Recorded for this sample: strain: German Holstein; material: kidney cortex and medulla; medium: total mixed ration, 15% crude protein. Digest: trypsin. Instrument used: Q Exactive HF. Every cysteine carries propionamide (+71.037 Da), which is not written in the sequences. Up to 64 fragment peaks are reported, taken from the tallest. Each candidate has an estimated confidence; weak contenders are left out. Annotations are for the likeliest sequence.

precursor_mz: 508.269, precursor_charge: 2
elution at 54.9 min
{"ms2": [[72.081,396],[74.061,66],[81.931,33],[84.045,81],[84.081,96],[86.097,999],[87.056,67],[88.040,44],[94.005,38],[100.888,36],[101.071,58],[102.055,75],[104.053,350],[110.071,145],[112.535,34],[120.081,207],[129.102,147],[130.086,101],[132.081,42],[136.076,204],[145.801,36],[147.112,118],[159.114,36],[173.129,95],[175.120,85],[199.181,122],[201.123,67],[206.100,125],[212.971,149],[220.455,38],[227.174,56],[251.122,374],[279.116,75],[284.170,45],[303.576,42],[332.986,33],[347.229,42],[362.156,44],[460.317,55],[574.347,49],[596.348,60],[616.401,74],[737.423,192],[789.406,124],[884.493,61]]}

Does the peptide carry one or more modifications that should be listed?
No, none to report.

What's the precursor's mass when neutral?
1014.523 Da, which is the difference m/z − 1.00728 multiplied by 2.

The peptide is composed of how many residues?
8 residues long.

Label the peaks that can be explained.
- 147.112: y1
- 347.229: y3
- 460.317: y4
- 574.347: y5
- 737.423: y6
- 884.493: y7
- 279.116: b2
- 129.102: y1-H2O
- 130.086: y1-NH3
- 251.122: a2
- 173.129: int(LS-CO)
- 201.123: int(LS)
- 84.081: immonium K-NH3
- 86.097: immonium L/I
- 87.056: immonium N
- 104.053: immonium M
- 120.081: immonium F
- 136.076: immonium Y

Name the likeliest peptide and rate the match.
MFYNLSIK (firm)

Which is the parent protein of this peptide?
Gamma-glutamyl hydrolase (GGH, A7YWG4), residues 113 to 120.